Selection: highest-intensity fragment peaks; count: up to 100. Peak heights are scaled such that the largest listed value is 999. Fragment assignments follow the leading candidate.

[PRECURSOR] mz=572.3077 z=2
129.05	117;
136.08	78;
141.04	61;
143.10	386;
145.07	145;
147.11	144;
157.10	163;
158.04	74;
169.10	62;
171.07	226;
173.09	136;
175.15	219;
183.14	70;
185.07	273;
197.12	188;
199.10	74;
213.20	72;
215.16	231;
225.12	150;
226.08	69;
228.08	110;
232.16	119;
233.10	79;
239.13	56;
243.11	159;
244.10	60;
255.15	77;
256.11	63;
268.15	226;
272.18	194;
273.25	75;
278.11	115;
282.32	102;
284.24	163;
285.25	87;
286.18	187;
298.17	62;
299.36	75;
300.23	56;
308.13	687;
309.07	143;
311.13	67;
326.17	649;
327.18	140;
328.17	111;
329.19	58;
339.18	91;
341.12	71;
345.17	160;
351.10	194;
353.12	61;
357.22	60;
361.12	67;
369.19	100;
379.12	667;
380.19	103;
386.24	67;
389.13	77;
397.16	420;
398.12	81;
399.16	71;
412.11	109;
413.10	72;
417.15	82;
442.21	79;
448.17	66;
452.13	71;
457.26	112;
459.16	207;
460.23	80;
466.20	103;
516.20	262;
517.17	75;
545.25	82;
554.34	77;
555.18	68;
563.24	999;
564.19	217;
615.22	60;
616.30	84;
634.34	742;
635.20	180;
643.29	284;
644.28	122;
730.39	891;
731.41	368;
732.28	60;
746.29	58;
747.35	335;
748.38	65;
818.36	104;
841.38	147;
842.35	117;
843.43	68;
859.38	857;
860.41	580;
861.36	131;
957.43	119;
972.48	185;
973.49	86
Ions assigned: y1 (147.11); y2 (278.11); y3 (379.12); y4 (466.20); y5^2+ (282.32); y6 (634.34); y7 (747.35); y8 (818.36); b2 (225.12); b3 (326.17); b4 (397.16); y1-18 (129.05); y3-18 (361.12); y4-18 (448.17); y5-18 (545.25); y6-18 (616.30); y7-17 (730.39); b3-18 (308.13); a2 (197.12); a3 (298.17); a4 (369.19); y3 isotope (380.19); b4 isotope (398.12); y6 isotope (635.20); y7-17 isotope (731.41); y7 isotope (748.38)
Match: [Dehydrated]-EITALAPSTMK
Estimated confidence: 99%
Modified residues: dehydration on the N-terminus
Monoisotopic mass: 1142.6005 Da
Precursor mass error: +0.3 ppm
Backbone bonds with an ion: 9 of 10
Order not fixed by the main ion series: E1-I2

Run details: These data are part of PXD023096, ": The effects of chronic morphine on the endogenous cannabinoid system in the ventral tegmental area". Species: Rattus norvegicus. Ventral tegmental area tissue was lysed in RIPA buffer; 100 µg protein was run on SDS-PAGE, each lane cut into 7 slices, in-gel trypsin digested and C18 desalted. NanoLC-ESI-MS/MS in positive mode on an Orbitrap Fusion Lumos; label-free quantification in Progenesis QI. Recorded for this sample: strain: Sprague Dawley; material: ventral tegmental area tissue; extract: RIPA lysate, SDS-PAGE in-gel trypsin digest. Instrument used: Orbitrap Fusion Lumos. The fragment scans are low resolution (about ±0.5 m/z).